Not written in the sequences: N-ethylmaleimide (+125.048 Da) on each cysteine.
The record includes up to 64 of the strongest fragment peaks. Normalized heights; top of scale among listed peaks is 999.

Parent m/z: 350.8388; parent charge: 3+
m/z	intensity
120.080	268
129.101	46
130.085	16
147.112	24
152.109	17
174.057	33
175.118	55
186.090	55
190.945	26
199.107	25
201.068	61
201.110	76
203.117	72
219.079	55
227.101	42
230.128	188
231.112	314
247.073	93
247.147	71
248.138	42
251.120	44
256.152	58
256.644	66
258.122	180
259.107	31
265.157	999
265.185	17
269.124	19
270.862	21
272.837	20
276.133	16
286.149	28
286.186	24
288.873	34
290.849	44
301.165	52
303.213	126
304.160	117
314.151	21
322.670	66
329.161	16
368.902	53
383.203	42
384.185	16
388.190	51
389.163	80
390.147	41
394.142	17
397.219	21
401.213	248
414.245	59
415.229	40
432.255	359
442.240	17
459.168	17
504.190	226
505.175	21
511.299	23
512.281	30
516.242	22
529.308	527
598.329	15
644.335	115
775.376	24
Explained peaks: y4++ 265.157, y4 529.308, y3 432.255, imm F 120.080, b4-H2O 504.190, b2-H2O 258.122, y2 303.213, y5 644.335, int MD 247.073, b3-H2O 389.163, y4-NH3++ 256.644, y5++ 322.670, y3-H2O 414.245, y4-H2O++ 256.152, int MD-CO 219.079, y6++ 388.190, y1-H2O 129.101, int PER 383.203, a2 248.138, int PE 227.101, b3-NH3 390.147, y3-NH3 415.229, b2-NH3 259.107, y4-NH3 512.281, int ER 286.149, int PE-CO 199.107, y2-NH3 286.186, y1 147.112, y6 775.376, y4-H2O 511.299, b4-NH3 505.175, y2++ 152.109, int FMD 394.142, y1-NH3 130.085, b2 276.133
Interpretation: QFMDPERK, probability 99%
Elemental formula: C45H71N13O14S; Calculated mass: 1049.4964 Da; Cleavages seen: 6 of 7; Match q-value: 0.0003; Observed mass: 1049.495 Da; Order not fixed by the main ion series: Q1-F2

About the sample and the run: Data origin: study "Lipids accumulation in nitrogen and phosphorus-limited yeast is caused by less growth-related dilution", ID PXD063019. Species listed for the study: Yarrowia lipolytica and Rhodotorula toruloides. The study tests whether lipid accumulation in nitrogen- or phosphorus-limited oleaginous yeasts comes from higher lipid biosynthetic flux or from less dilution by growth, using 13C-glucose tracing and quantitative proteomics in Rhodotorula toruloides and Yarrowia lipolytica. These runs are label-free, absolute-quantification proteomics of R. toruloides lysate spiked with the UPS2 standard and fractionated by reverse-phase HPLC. The sample: strain: IFO0880; material: cells; method: label-free data-dependent acquisition, Orbitrap Fusion Lumos. The sample was digested using trypsin. The fragmentation method was HCD.